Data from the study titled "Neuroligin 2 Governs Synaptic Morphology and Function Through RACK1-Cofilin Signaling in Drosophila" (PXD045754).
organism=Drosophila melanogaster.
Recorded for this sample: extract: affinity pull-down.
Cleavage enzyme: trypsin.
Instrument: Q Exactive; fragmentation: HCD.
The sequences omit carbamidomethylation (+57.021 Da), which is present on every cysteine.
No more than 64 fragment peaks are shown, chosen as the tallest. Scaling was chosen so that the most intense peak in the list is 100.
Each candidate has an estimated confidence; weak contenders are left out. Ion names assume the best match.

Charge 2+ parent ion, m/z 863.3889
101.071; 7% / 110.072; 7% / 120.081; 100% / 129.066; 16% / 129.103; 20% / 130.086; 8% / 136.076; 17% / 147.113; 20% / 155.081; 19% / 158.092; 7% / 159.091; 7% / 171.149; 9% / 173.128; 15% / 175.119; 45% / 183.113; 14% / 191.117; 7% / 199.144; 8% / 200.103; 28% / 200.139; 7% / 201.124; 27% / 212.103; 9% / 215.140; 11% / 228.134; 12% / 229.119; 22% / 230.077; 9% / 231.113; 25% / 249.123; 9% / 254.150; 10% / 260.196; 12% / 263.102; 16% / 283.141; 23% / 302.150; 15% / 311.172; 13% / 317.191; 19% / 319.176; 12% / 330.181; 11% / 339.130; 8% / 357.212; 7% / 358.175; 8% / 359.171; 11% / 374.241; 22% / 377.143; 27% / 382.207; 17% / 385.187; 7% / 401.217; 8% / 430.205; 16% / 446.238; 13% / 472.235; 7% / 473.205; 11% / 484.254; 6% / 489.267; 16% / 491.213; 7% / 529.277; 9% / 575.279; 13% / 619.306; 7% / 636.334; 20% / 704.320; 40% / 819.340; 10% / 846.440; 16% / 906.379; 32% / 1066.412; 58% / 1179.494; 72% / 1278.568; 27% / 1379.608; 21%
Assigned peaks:
101.071	a2
120.081	immonium F
129.066	b2
158.092	y1-NH3
173.128	TV-CO internal
175.119	y1
183.113	TV-H2O internal
200.103	b3
201.124	TV internal
231.113	FT-H2O internal
249.123	FT internal
317.191	y3
430.205	b5-H2O
446.238	y4
529.277	b6-H2O
575.279	y5
704.320	y6
819.340	y7
906.379	y8
1066.412	y9
1179.494	y10
1278.568	y11
1379.608	y12
Candidate: AGAFTVLCSDEEEAAR - 0.99
Modifications: only the fixed ones
Monoisotopic mass: 1724.7676 Da
Share of listed intensity explained: 55%
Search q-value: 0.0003
Residues the ladder does not order: A1-G2